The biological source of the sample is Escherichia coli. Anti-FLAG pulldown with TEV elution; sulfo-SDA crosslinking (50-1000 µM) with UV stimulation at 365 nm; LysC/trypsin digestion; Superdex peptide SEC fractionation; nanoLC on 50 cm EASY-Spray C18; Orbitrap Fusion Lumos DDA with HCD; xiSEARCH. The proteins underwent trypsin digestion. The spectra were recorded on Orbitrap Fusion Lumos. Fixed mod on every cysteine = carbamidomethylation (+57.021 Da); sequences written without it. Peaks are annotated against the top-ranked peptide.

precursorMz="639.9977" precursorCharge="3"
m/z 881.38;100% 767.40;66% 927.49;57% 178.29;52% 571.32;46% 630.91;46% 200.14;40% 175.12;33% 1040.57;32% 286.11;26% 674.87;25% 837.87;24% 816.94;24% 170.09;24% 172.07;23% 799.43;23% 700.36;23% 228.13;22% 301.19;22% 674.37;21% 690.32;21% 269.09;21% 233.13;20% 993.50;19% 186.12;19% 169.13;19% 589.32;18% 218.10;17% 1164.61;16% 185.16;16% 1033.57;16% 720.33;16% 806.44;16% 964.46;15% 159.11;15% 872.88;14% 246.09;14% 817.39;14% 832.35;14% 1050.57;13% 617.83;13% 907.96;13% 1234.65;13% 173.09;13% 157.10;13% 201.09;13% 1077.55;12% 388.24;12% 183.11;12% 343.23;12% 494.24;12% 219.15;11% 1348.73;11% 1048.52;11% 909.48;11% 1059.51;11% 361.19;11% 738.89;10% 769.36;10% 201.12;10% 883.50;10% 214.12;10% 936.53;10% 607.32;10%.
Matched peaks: {"b2+": 172.07, "y1+": 175.12, "b3-NH3+": 269.09, "b3+": 286.11, "y3+": 361.19, "y5+": 571.32, "y10++": 589.32, "y11++": 617.83, "y12++": 674.37, "y12++ iso1": 674.87, "y6+": 700.36, "y13++": 738.89, "y14++": 767.40, "y7+": 799.43, "y15++": 816.94, "y8-H2O+": 909.48, "y8+": 927.49, "y9+": 1040.57, "y11+": 1234.65}
Potential peptides:
- NGNVGEIGHIQVEPLGER (almost certain)
Protein match: N-acetylglucosamine repressor (nagC, P0AF22) | Protein's organism: Escherichia coli